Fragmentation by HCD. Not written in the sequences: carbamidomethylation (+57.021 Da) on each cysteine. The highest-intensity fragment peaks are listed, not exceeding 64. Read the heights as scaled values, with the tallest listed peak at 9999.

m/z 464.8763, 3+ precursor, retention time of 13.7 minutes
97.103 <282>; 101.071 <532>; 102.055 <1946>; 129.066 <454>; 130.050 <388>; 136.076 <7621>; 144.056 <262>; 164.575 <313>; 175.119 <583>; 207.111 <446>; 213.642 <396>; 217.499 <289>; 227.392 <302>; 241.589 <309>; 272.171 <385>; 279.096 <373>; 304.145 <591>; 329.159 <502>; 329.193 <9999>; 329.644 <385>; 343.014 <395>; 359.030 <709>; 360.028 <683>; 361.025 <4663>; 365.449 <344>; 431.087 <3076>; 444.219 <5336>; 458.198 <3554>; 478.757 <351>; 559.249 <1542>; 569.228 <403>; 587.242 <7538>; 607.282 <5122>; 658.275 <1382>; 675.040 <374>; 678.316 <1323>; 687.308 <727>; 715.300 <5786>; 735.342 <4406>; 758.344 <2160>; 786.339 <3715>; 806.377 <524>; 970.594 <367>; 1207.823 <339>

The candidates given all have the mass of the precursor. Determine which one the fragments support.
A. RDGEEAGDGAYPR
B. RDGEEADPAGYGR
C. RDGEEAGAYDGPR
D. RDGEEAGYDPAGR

Option C.

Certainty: very strong
What each peak is: 175.119: y1 +R; 272.171: y2 +P; 329.193: y3 +G; 444.219: y4 +D; 607.282: y5 +Y; 304.145: y5++; 678.316: y6 +A; 735.342: y7 +G; 806.377: y8 +A; 329.159: b3 +RDG; 458.198: b4 +E; 587.242: b5 +E; 658.275: b6 +A; 329.644: b6++; 715.300: b7 +G; 786.339: b8 +A; 569.228: b5-H2O; 559.249: a5; 687.308: a7; 758.344: a8; 101.071: AG-CO internal; 129.066: AG internal; 279.096: YD internal; 102.055: imm E; 136.076: imm Y